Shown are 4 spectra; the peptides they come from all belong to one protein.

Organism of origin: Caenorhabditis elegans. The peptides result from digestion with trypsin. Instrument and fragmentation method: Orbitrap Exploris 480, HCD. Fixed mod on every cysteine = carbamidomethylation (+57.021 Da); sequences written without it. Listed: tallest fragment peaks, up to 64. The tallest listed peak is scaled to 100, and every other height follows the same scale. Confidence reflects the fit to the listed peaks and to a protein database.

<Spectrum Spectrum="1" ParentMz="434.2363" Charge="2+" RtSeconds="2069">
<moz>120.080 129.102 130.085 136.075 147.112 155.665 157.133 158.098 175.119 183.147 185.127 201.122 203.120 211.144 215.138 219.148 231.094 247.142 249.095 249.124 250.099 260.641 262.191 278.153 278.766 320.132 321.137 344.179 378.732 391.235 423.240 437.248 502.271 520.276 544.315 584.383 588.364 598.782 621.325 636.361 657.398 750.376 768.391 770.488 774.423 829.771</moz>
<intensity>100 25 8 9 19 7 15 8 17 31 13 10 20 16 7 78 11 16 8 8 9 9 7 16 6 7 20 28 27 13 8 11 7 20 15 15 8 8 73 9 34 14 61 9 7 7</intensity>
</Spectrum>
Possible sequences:
- VFTELMK (firm, 99%)
Peak identities: 120.08 imm. F, 219.15 a2, 621.33 y5, 768.39 y6, 344.18 internal TEL, 129.10 y1-H2O, 520.28 y4, 147.11 y1, 278.15 y2, 247.14 b2, 750.38 y6-H2O, 391.24 y3, 231.09 internal TE, 260.64 y4^2, 130.09 y1-NH3, 249.12 internal FT, 502.27 y4-H2O

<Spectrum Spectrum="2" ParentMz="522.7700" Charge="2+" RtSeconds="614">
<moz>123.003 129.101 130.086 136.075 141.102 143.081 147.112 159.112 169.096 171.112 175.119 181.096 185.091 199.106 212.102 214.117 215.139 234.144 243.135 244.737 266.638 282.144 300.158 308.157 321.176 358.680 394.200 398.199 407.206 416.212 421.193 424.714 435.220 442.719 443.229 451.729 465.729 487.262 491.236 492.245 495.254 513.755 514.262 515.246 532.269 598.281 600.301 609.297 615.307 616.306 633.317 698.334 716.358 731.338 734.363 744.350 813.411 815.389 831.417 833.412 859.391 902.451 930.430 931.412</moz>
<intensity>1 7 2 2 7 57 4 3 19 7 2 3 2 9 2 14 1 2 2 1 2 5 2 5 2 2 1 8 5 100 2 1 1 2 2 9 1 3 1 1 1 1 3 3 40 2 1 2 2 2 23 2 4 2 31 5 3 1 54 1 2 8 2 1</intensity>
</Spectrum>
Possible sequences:
- AAAPTTPNSSK (firm, 99%)
Peak identities: 416.21 y8^2, 143.08 b2, 831.42 y8, 532.27 y5, 734.36 y7, 633.32 y6, 169.10 internal AP, 214.12 b3, 451.73 y9^2, 199.11 internal PT, 902.45 y9, 171.11 internal PT-CO, 129.10 y1-H2O, 141.10 internal AP-CO, 407.21 y8-H2O^2, 308.16 y6-H2O^2, 147.11 y1, 716.36 y7-H2O, 813.41 y8-H2O, 515.25 y5-NH3, 181.10 internal PT-H2O, 130.09 y1-NH3, 266.64 y5^2, 358.68 y7-H2O^2, 615.31 y6-H2O, 212.10 internal PN, 598.28 internal PTTPNS, 321.18 y3, 234.14 y2, 435.22 y4, 495.25 b6-H2O

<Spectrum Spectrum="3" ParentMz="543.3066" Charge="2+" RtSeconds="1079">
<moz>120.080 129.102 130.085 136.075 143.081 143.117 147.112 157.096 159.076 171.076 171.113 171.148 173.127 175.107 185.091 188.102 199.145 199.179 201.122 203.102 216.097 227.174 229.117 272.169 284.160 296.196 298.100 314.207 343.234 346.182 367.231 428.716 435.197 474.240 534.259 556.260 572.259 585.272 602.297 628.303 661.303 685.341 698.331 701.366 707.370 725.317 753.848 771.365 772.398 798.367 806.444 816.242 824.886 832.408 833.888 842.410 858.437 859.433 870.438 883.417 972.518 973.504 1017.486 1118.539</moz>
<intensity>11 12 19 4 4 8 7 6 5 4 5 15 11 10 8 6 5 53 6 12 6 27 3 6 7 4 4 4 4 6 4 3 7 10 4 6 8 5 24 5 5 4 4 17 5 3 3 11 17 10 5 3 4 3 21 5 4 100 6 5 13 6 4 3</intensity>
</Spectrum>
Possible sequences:
- ILSAVQQGNR (firm, 99%)
Peak identities: 859.43 y8, 199.18 a2, 227.17 b2, 602.30 y5, 701.37 y6, 772.40 y7, 972.52 y9, 173.13 internal LS-CO, 474.24 y4, 143.12 internal AV-CO, 346.18 y3, 201.12 internal LS, 171.11 internal AV, 585.27 y5-NH3, 842.41 y8-NH3, 159.08 internal SA, 367.23 b4-H2O, 314.21 b3, 296.20 b3-H2O

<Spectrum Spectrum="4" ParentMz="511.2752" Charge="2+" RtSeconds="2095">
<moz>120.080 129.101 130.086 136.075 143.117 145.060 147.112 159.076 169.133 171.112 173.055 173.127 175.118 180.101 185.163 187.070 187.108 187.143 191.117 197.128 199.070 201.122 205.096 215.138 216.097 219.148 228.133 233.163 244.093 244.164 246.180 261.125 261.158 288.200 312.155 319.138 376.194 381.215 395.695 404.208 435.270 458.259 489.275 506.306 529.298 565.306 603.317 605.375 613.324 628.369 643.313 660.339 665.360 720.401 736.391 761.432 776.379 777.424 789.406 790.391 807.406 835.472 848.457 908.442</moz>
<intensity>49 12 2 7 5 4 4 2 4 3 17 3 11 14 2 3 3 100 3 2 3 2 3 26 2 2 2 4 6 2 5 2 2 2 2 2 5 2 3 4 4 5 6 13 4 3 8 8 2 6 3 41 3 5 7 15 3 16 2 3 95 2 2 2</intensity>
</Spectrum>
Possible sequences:
- TLFGNLNSR (firm, 99%)
Peak identities: 187.14 a2, 807.41 y7, 120.08 imm. F, 660.34 y6, 215.14 b2, 175.12 y1, 603.32 y5, 489.28 y4, 376.19 y3, 233.16 internal LF-CO, 404.21 y7^2, 643.31 y6-NH3, 395.70 y7-NH3^2, 205.10 internal FG, 261.16 internal LF, 319.14 internal FGN, 197.13 b2-H2O, 228.13 internal NL

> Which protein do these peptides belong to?
FANCD2 (fcd-2, Q9U2H4).

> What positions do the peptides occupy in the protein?
VFTELMK (526-532), AAAPTTPNSSK (987-997), TLFGNLNSR (1254-1262), ILSAVQQGNR (1355-1364).

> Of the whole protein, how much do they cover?
Together they cover 37 out of 1440 residues (3%).